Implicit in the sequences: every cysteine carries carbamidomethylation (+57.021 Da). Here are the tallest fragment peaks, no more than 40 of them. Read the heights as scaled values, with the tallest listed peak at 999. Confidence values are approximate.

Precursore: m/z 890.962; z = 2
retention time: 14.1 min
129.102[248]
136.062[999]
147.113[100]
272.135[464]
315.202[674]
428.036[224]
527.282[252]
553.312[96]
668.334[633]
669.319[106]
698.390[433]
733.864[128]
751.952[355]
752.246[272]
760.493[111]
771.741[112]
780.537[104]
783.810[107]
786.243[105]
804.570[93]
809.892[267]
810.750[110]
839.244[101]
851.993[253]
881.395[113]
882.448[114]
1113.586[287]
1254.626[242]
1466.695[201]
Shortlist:
#1 RDPALN(+0.98)SGVSQKPDPAK, probability 90%
Modifications: deamidation on N6
Formula: C75H125N23O27
Monoisotopic mass: 1779.9115 Da
Bonds covered: 6 of 16
Organism: Homo sapiens
Observed mass: 1779.909 Da
Order not fixed by the main ion series: R1-D2, P3-L5, S7-K12, P13-D14, P15-A16
Fragment assignments:
129.102[248] (y1-H2O)
136.062[999] (?)
147.113[100] (y1)
272.135[464] (b2)
315.202[674] (y3)
428.036[224] (?)
527.282[252] (y5)
553.312[96] (b5)
668.334[633] (b6)
669.319[106] (?)
698.390[433] (?)
733.864[128] (b14^2+)
751.952[355] (?)
752.246[272] (?)
760.493[111] (?)
771.741[112] (?)
780.537[104] (?)
783.810[107] (?)
786.243[105] (?)
804.570[93] (?)
809.892[267] (?)
810.750[110] (?)
839.244[101] (?)
851.993[253] (?)
881.395[113] (?)
882.448[114] (parent-NH3^2+)
1113.586[287] (y11)
1254.626[242] (?)
1466.695[201] (?)

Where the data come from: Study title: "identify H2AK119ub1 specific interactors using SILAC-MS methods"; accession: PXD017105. The sample derives from Homo sapiens. Recorded for this sample: strain: HEK293T; material: nuclear extract pull-down; extract: mononucleosome pull-down, in-gel digest; bait: H2AK119ub1 mononucleosome and unmodified H2A mononucleosome mixed. Peptides were generated by digestion with trypsin. Tandem mass spectra were obtained on Q Exactive by means of HCD fragmentation.